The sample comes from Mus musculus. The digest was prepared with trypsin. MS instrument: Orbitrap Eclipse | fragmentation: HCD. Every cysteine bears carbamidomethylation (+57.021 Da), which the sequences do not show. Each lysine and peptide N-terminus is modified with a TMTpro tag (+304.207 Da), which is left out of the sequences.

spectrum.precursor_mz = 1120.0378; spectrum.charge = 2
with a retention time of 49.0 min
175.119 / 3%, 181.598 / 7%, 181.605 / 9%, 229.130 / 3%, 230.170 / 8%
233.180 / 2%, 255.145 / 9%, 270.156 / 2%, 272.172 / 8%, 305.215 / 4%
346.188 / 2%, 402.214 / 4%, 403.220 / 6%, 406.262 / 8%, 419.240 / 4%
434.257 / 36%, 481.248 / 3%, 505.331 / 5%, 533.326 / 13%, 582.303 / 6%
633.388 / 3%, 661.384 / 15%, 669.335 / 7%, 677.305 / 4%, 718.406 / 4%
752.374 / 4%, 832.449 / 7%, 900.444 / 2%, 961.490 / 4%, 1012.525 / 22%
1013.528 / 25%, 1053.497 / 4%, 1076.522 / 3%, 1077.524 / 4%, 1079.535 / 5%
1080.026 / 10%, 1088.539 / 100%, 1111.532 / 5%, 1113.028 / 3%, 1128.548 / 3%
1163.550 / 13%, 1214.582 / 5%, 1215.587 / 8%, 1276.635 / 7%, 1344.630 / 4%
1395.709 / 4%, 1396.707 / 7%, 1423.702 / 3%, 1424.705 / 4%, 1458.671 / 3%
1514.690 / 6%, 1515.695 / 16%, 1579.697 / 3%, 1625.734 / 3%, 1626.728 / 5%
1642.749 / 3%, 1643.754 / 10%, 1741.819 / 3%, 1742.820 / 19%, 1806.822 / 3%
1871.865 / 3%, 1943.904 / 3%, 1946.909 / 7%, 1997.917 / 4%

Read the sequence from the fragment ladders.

The precursor is at m/z 1120.0378, its charge is 2+, and its neutral mass is 2238.061 Da.

y ladder (C-terminus first), start = water + proton (19.018):
y1 175.119: +156.101 = R
y2 272.172: +97.053 = P
y3 419.240: +147.068 = F
y4 582.303: +163.063 = Y
y5 669.335: +87.032 = S
y? 1076.522: +407.187 = an unresolved gap
From: last y ion; to: whole peptide (MH+); difference: 1162.55 = an unresolved gap

Here is the b series, read from the N-terminus and starting from a proton (1.007):
b1 434.257: +433.250 = E with the terminal +304.21
b2 533.326: +99.069 = V
b3 661.384: +128.058 = Q
b4 718.406: +57.022 = G
b5 832.449: +114.043 = N
b6 961.490: +129.041 = E
b8 1163.550: +202.060 = tentatively A + M, or D + S, order unknown
b9 1276.635: +113.085 = L/I
b10 1423.702: +147.067 = F

Given the precursor mass, the b ion at 1423.702 and the y ion at 669.335 break bonds that are 147.04 apart: M(+15.99)

These steps get as far as EVQGNE{202.060}LFM(+15.99)SYFPR, leaving the gaps open. Leu and Ile weigh the same, so both are written L.

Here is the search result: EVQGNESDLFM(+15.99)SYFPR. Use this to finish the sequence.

202.060 = SD (calculated 202.059)
Calculated mass 2238.059 Da; observed 2238.061 Da.

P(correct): 99%
Ion assignments:
- 434.257: b_1+
- 1013.528: y_8-CH4SO+ 13C
- 1012.525: y_8-CH4SO+
- 661.384: b_3+
- 533.326: b_2+
- 1163.550: b_8+
- 255.145: y_2-NH3+
- 272.172: y_2+
- 406.262: a_1+
- 1276.635: b_9+
- 832.449: b_5+
- 669.335: y_5+
- 582.303: y_4+
- 1514.690: y_13-CH4SO+
- 1111.532: prec-NH3++
- 505.331: a_2+
- 1214.582: y_10-CH4SO+
- 419.240: y_3+
- 961.490: b_6+
- 752.374: y_6-CH4SO+
- 305.215: tag ion
- 402.214: y_3-NH3+
- 718.406: b_4+
- 1424.705: b_10+ 13C
- 1077.524: y_8+ 13C
- 1395.709: a_10+
- 1741.819: y_15-CH4SO+
- 1076.522: y_8+
- 1423.702: b_10+
- 633.388: a_3+
- 1642.749: y_14-CH4SO+
- 175.119: y_1+